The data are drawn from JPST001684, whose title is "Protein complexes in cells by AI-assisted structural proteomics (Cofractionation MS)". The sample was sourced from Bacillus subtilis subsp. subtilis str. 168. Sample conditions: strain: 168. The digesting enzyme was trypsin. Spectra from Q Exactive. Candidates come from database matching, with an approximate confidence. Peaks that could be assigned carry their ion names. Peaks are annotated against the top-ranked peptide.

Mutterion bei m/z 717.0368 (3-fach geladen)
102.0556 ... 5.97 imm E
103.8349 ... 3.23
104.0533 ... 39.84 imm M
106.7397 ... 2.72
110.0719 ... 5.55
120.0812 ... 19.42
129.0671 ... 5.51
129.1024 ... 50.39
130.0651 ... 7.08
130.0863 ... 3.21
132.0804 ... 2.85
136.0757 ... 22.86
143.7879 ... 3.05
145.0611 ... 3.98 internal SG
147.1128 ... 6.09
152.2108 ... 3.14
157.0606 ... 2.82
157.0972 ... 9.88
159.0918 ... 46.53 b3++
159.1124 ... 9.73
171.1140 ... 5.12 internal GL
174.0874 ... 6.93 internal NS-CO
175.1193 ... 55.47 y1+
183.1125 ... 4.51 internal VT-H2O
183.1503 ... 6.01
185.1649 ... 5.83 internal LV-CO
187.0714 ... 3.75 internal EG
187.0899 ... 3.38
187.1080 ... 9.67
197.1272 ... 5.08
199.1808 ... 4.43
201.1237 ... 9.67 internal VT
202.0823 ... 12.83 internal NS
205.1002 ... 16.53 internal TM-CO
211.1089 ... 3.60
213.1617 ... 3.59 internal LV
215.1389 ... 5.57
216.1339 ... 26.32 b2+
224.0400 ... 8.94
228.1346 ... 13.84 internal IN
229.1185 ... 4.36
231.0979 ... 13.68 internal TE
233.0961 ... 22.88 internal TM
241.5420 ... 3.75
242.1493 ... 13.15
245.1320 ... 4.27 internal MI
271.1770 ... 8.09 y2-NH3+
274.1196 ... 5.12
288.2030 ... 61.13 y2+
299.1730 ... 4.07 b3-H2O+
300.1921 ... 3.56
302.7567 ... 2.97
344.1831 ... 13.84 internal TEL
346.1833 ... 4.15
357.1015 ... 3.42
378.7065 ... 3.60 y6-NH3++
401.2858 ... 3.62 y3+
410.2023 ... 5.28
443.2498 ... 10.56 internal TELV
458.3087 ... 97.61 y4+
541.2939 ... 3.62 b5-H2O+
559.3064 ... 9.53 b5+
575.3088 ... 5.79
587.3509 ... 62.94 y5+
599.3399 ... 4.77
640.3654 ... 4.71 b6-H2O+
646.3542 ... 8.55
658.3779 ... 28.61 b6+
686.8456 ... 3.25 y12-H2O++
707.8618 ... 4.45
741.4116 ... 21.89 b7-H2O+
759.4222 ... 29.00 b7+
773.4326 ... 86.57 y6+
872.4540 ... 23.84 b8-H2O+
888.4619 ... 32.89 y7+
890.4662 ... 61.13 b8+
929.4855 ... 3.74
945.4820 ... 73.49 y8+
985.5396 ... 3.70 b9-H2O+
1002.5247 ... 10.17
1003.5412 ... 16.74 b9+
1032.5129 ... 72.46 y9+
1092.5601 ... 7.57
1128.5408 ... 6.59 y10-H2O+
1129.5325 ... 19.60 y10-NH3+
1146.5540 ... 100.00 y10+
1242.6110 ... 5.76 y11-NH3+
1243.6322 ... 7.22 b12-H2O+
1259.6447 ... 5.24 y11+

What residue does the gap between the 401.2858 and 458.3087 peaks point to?
The difference is 57.0229, which corresponds to glycine (G), residue mass 57.0215.

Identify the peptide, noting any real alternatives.
SKTELVTMINSGDWEGLLR - 0.99

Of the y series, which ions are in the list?
y1, y2, y3, y4, y5, y6, y7, y8, y9, y10 and y11.

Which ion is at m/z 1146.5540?
The peak at m/z 1146.5540 comes from y10+, that is, the last 10 residues (NSGDWEGLLR), charge 1+.

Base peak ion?
The annotation at m/z 1146.5540 is y10+, which stands for the last 10 residues (NSGDWEGLLR), charge 1+.

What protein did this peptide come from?
Putative mannose-6-phosphate isomerase YvyI (yvyI, P39841), residues 137 to 155.